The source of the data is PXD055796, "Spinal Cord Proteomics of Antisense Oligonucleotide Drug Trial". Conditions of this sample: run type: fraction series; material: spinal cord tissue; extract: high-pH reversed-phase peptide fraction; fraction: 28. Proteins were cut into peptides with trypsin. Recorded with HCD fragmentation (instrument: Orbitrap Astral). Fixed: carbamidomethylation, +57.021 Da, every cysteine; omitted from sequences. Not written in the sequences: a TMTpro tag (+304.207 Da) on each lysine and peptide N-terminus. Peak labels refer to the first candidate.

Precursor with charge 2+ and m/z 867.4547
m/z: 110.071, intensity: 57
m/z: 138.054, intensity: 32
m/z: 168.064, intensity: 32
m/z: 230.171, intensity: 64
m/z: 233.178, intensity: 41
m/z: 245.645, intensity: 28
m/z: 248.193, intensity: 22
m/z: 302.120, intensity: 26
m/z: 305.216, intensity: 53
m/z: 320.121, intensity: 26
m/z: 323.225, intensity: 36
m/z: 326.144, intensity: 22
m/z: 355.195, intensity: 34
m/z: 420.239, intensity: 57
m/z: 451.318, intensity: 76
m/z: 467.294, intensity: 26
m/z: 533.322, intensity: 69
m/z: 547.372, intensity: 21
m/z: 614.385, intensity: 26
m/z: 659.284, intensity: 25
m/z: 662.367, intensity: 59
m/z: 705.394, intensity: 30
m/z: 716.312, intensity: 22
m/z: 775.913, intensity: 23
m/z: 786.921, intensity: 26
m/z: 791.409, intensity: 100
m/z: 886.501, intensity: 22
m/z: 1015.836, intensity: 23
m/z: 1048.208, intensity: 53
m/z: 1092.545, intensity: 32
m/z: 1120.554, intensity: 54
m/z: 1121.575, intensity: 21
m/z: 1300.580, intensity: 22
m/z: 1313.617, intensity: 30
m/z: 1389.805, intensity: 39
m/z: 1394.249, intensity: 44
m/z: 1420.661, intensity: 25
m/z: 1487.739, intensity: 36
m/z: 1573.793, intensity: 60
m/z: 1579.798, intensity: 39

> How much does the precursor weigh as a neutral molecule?
Using (m/z − 1.00728) × 2, the mass is 1732.895 Da.

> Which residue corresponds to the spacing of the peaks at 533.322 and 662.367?
The match is glutamate (E): gap 129.045, residue mass 129.043.

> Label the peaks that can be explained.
{"y1": 451.32, "y2": 614.39, "b1": 420.24, "b2": 533.32, "b3": 662.37, "b4": 791.41, "b7": 1120.55, "intact tag": 305.22}

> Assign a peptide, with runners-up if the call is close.
DLEEAEEYK - 99%

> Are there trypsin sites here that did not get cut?
It has none.

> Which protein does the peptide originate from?
Tubulin-specific chaperone A (TBCA, O75347), residues 87 to 95.